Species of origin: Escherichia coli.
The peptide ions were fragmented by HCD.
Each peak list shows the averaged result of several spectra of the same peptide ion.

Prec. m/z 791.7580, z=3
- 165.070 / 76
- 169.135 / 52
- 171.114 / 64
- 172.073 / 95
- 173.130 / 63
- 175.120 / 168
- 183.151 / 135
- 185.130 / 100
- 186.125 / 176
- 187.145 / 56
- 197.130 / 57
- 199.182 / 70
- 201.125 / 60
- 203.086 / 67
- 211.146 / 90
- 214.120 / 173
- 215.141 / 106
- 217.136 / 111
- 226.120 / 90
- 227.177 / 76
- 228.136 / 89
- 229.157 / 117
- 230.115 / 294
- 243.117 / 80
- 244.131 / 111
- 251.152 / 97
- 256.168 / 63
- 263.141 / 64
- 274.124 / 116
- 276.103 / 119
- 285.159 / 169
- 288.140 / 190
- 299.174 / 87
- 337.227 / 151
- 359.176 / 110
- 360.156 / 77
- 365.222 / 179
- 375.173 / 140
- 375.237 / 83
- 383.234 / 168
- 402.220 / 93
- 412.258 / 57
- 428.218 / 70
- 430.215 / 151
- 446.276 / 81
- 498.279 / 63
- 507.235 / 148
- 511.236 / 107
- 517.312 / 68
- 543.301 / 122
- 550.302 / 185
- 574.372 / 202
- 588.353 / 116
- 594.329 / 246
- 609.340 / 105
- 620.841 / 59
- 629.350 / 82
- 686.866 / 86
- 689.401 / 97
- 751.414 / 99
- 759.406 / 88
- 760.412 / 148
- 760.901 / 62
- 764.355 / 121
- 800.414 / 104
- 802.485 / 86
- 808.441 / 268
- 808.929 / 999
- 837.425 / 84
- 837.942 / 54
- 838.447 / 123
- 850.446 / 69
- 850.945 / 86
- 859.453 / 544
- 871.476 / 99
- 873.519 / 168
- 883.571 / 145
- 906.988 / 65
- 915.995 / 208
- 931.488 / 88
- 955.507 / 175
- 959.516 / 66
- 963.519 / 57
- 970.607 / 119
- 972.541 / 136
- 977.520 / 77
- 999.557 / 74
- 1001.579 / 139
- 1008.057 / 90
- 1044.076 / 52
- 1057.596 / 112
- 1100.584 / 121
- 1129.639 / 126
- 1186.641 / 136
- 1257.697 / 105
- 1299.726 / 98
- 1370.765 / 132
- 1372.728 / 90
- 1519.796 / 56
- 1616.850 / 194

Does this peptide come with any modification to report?
None.

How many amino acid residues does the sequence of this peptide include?
22 residues long.

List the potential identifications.
GVMAALLTPFDQQQALDKASLR
Probability: 99%

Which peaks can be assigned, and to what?
y1 = 175.120; y3 = 375.237; y4 = 446.276; y5 = 574.372; y6 = 689.401; y7 = 802.485; y8 = 873.519; y10 = 1129.639; y11 = 1257.697; y11^2 = 629.350; y12^2 = 686.866; y13 = 1519.796; y14 = 1616.850; y14^2 = 808.929; y15^2 = 859.453; y16^2 = 915.995; y17^2 = 972.541; y18^2 = 1008.057; b3 = 288.140; b4 = 359.176; b5 = 430.215; b6 = 543.301; y11-NH3^2 = 620.841; y14-NH3^2 = 800.414; y15-H2O^2 = 850.446; y15-NH3^2 = 850.945; y16-H2O^2 = 906.988; y20-NH3^2 = 1100.584; b18-H2O^2 = 955.507; a5 = 402.220; SL-CO internal = 173.130; AL internal = 185.130; LT-CO internal = 187.145; LT-H2O internal = 197.130; LL-CO internal = 199.182; SL internal = 201.125; MA internal = 203.086; LT internal = 215.141; LL internal = 227.177; DK internal = 244.131; AAL internal = 256.168; MAA internal = 274.124; PFD internal = 360.156; QALD internal = 428.218

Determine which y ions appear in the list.
y1, y3, y4, y5, y6, y7, y8, y10, y11, y12, y13, y14, y15, y16, y17 and y18.